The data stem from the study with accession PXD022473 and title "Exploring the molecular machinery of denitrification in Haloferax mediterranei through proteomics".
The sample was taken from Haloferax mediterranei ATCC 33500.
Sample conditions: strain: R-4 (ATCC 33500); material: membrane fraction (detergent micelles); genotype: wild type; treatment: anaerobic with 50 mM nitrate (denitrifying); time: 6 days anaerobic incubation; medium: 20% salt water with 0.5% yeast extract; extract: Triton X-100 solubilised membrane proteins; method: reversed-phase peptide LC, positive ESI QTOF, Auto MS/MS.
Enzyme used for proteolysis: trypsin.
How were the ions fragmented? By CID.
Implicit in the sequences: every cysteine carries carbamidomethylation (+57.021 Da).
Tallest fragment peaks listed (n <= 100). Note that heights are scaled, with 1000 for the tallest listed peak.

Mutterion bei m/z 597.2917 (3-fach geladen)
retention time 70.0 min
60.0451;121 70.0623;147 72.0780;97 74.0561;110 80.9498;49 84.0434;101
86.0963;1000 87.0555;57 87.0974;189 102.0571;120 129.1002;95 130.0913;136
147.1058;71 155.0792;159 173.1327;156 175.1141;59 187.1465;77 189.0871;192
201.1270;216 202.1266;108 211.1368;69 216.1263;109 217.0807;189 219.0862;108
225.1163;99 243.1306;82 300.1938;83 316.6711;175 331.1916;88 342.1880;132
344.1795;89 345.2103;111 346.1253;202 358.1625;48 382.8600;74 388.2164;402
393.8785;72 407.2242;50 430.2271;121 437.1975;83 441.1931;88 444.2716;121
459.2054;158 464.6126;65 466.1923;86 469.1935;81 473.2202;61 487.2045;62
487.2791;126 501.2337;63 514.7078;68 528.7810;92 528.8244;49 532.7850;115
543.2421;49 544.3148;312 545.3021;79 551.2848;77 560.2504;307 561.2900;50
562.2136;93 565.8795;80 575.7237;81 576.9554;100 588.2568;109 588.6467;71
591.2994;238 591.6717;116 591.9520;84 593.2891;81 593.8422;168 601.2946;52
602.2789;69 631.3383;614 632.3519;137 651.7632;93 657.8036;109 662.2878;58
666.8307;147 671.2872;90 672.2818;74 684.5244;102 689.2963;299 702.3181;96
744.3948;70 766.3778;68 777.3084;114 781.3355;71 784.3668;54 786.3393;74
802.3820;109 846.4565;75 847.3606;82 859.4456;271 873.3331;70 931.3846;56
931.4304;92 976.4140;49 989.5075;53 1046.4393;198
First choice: SEEITELEDISGVGPSK [99%]
Elemental formula: C75H124N18O32
Calculated mass: 1788.8629 Da
Mass error: -5.4 ppm
Bonds covered: 13 of 16
Taxon: Haloferax mediterranei
Order not shown by the fragments: S1-E2, P15-K17
Marked peaks:
331.1916: y3
388.2164: y4
487.2791: y5
544.3148: y6
631.3383: y7
859.4456: y9
430.2271: y9++
551.2848: y11++
217.0807: b2
346.1253: b3
459.2054: b4
560.2504: b5
689.2963: b6
802.3820: b7
931.4304: b8
1046.4393: b9
129.1002: y1-H2O
441.1931: b4-H2O
671.2872: b6-H2O
784.3668: b7-H2O
60.0451: a1
189.0871: a2
591.2994: prec-H2O+++
155.0792: internal GP
243.1306: internal EI
344.1795: internal EIT
473.2202: internal EEIT
70.0623: imm P
72.0780: imm V
84.0434: imm E-H2O
86.0963: imm L/I